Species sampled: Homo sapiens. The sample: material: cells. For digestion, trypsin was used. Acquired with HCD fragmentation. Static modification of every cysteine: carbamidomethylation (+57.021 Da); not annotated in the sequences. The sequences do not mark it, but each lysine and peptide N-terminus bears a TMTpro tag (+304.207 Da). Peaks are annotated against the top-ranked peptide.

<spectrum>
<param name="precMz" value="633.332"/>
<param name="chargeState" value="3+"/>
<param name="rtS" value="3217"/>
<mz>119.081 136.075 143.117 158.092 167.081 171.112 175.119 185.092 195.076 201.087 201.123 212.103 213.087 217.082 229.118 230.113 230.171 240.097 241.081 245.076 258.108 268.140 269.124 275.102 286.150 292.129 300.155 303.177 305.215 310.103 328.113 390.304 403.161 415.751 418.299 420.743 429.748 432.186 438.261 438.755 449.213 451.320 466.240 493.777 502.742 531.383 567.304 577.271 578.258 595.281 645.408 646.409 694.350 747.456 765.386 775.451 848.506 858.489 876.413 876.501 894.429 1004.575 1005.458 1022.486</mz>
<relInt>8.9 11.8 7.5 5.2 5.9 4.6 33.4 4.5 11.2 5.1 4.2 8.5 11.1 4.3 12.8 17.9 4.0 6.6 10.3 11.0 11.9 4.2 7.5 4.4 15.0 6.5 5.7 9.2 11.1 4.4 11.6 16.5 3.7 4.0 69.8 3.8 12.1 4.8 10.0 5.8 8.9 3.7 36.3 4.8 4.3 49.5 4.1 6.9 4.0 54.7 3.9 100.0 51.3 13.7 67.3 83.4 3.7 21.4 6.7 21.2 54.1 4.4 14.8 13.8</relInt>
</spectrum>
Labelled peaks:
* 175.119 = y1
* 303.177 = y2
* 466.240 = y3
* 595.281 = y4
* 694.350 = y5
* 765.386 = y6
* 894.429 = y7
* 1022.486 = y8
* 418.299 = b1
* 531.383 = b2
* 646.409 = b3
* 775.451 = b4
* 876.501 = b5
* 158.092 = y1-NH3
* 286.150 = y2-NH3
* 449.213 = y3-NH3
* 577.271 = y4-H2O
* 578.258 = y4-NH3
* 876.413 = y7-H2O
* 1005.458 = y8-NH3
* 502.742 = y8-H2O++
* 858.489 = b5-H2O
* 390.304 = a1
* 747.456 = a4
* 848.506 = a5
* 143.117 = AV-CO internal
* 171.112 = AV internal
* 201.087 = EA internal
* 201.123 = LD-CO internal
* 212.103 = TQ-H2O internal
* 217.082 = DE-CO internal
* 229.118 = LD internal
* 230.113 = TQ internal
* 240.097 = QE-H2O internal
* 245.076 = DE internal
* 258.108 = QE internal
* 292.129 = YQ internal
* 300.155 = EAV internal
* 136.075 = immonium Y
* 305.215 = tag ion
ID: ILDETQEAVEYQR, probability 0.99
Mods: only the fixed ones; Molecular formula: C76[13C]7H133N19[15N]2O29; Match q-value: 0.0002; Protein's organism: Homo sapiens; Residues the ladder does not order: none